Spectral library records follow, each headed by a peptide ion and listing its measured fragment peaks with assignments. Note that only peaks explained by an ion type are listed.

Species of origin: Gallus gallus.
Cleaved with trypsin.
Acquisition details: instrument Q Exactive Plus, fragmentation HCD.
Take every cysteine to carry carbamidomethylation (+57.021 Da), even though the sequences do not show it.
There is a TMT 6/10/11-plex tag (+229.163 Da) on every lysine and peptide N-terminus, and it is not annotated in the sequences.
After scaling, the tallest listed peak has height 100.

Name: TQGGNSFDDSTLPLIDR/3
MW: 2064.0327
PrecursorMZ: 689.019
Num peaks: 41
120.081 76 immonium F
158.092 3 y(1)-NH3
175.119 44 y(1)
183.149 11 internal-LP-CO
203.066 5 internal-DS
207.113 9 internal-SF-CO
211.144 20 internal-LP
230.170 11 intact tag
231.061 5 internal-DD
235.108 6 internal-SF
263.101 5 internal-FD
273.118 5 y(2)-NH3
290.145 9 y(2)
307.187 13 y(5) 2+
324.226 5 internal-LPL
331.216 12 b(1)
350.133 3 internal-SFD
378.129 5 internal-FDD
386.202 3 y(3)-NH3
403.229 10 y(3)
439.252 4 internal-PLID
459.276 17 b(2)
573.318 24 b(4)
596.340 9 y(5)-NH3
613.365 100 y(5)
659.364 6 a(5)
687.361 38 b(5)
726.450 19 y(6)
746.397 14 a(6)
756.380 21 b(6)-H2O
774.392 44 b(6)
827.497 18 y(7)
893.467 6 a(7)
914.528 16 y(8)
921.461 11 b(7)
1029.555 13 y(9)
1036.484 12 b(8)
1144.581 16 y(10)
1151.520 11 b(9)
1321.582 6 b(11)-H2O
1322.568 4 b(11)-NH3
Posterior probability: 99%

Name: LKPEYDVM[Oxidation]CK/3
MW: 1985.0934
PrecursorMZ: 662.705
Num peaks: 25
136.076 3 immonium Y
230.170 36 intact tag
315.259 5 a(1)
343.254 6 b(1)
350.759 15 b(2) 2+
376.275 14 y(1)
463.807 14 b(4) 2+
519.279 3 y(2)-NH3
536.306 10 y(2)
545.339 2 b(5) 2+
602.851 51 b(6) 2+
619.343 12 y(3)-CH4SO
641.371 100 parent-CH4SO 3+
652.384 8 b(7) 2+
656.702 3 parent-H2O 3+
683.343 2 y(3)
700.509 6 b(2)
718.412 10 y(4)-CH4SO
782.418 3 y(4)
833.438 4 y(5)-CH4SO
926.601 2 b(4)
996.498 3 y(6)-CH4SO
1204.691 5 b(6)
1222.595 8 y(8)-CH4SO
1286.596 2 y(8)
Posterior probability: 99%

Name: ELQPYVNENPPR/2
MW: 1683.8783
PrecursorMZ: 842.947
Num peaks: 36
112.087 6 immonium R-NH3
175.118 16 y(1)
230.170 48 intact tag
244.092 4 internal-NE
255.144 11 y(2)-NH3
272.172 5 y(2)
331.217 26 a(1)
352.197 43 y(3)-NH3
359.212 69 b(1)
369.224 32 y(3)
444.301 15 a(2)
466.236 11 y(4)-NH3
472.296 53 b(2)
483.266 32 y(4)
572.360 21 a(3)
600.355 100 b(3)
603.278 5 internal-PYVNE
697.401 4 b(4)
709.326 4 y(6)-NH3
717.322 7 internal-PYVNEN
726.356 8 y(6)
825.418 8 y(7)
832.474 8 a(5)
833.937 16 parent-H2O 2+
834.432 23 parent-NH3 2+
860.466 17 b(5)
959.539 14 b(6)
988.482 7 y(8)
1073.581 9 b(7)
1085.537 96 y(9)
1196.570 12 y(10)-NH3
1202.626 12 b(8)
1213.596 22 y(10)
1299.630 4 b(9)-NH3
1316.672 18 b(9)
1326.681 29 y(11)
Posterior probability: 99%

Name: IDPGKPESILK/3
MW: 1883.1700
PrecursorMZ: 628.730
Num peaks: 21
230.170 56 intact tag
315.259 12 a(1)
343.252 15 b(1)
376.273 14 y(1)
458.280 83 b(2)
485.310 21 b(5) 2+
489.359 10 y(2)
512.335 7 internal-PGK
598.354 8 b(7) 2+
622.727 5 parent-H2O 3+
636.911 4 y(7) 2+
641.872 10 b(8) 2+
665.430 4 y(8) 2+
689.473 11 y(4)
698.412 7 b(9) 2+
713.954 100 y(9) 2+
738.434 3 internal-PGKPE
754.950 4 b(10) 2+
771.472 17 y(10) 2+
897.564 3 y(6)-H2O
915.571 31 y(6)
Posterior probability: 99%